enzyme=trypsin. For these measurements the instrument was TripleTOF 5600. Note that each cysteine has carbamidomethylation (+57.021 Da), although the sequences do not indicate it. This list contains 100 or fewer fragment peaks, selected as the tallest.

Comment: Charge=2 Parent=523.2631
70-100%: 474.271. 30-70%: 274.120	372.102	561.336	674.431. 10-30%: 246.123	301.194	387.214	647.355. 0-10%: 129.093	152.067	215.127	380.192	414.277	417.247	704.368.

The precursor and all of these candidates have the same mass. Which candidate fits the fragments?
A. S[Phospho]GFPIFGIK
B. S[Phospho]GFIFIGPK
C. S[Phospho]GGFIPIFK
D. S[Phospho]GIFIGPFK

(B)

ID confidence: probable
Annotated peaks: 274.120 = b(3)-H3PO4; 372.102 = b(3); 414.277 = y(4); 474.271 = parent-H3PO4++; 561.336 = y(5); 647.355 = b(6)-H3PO4; 674.431 = y(6); 704.368 = b(7)-H3PO4